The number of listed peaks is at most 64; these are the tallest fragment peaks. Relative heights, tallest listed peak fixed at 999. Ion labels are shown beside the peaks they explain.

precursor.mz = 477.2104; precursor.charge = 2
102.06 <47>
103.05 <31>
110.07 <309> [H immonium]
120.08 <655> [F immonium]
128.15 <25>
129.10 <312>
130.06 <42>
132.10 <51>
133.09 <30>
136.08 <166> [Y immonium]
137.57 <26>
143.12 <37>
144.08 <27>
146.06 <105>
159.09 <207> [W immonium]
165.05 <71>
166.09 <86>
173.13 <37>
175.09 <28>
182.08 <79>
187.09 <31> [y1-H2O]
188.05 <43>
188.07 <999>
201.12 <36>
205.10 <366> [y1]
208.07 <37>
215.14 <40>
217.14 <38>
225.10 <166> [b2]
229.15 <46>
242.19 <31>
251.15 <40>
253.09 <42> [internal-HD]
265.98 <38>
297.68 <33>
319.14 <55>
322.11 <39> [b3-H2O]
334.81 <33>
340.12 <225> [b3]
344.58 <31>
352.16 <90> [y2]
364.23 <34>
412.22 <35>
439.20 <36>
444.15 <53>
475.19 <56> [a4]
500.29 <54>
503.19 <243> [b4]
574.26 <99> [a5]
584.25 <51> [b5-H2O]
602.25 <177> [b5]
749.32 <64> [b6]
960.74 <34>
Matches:
- SHDYVFW	0.99
Calculated mass: 952.4079 Da
Explained intensity: 52%
Bonds covered: 5 of 6
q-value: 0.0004

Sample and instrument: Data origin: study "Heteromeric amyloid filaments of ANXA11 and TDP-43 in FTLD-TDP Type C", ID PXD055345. Sample organism: Homo sapiens. Experimental condition: material: prefrontal cortex, sarkosyl-insoluble filament extract; clinical group: FTLD-TDP type C; extract: sarkosyl-insoluble, chymotrypsin digest; fraction: 5. The digest was prepared with chymotrypsin. The fragmentation method was HCD, and the measurements were made on Q Exactive Plus.